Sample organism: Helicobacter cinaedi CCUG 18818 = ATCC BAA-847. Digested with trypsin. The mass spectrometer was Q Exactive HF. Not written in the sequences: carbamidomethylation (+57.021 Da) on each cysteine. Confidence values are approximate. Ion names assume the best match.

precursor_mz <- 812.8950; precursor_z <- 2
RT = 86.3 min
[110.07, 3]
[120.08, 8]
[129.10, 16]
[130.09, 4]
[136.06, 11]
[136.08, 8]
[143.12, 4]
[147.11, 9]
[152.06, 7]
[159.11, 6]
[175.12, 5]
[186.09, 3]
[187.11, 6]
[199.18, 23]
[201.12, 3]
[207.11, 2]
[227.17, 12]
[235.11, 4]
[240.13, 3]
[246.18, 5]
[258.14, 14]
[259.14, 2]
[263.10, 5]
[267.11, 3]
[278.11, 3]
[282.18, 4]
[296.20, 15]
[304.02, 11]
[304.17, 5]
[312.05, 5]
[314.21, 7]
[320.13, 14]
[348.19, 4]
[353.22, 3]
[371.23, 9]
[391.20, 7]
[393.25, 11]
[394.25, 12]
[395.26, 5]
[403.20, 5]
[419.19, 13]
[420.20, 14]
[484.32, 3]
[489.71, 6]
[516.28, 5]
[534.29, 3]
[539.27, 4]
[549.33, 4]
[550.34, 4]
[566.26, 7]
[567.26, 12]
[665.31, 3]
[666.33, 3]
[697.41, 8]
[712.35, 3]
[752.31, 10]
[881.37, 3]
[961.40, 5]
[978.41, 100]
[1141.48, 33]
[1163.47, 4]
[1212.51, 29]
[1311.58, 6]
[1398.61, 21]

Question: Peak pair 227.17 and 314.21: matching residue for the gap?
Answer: The peaks are 87.04 apart, matching serine (S) with residue mass 87.03.

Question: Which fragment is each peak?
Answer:
y1: 175.12
y6: 752.31
y7: 881.37
y8: 978.41
y8^2: 489.71
y9: 1141.48
y10: 1212.51
y11: 1311.58
y12: 1398.61
b2: 227.17
b3: 314.21
b5: 484.32
y8-NH3: 961.40
b3-H2O: 296.20
b4-H2O: 395.26
a2: 199.18
internal SV-CO: 159.11
internal SV: 187.11
internal IS: 201.12
internal AY-CO: 207.11
internal AY: 235.11
internal SVA-H2O: 240.13
internal SVA: 258.14
internal ISVA: 371.23
imm(Y): 136.08

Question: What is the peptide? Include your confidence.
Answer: IISVAYPESCIGCR
Reliability: 99%
Other candidates: none

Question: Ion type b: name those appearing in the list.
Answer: b2, b3 and b5.

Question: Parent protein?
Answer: 2-oxoglutarate-acceptor oxidoreductase subunit (oorD, A0AAI8MK68), residues 47 to 60.

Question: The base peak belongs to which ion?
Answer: That's y8 at m/z 978.41, in other words the last 8 residues (PESCIGCR), charge 1+.

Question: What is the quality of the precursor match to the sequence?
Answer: Calc. m/z 812.8947, error +0.3 ppm.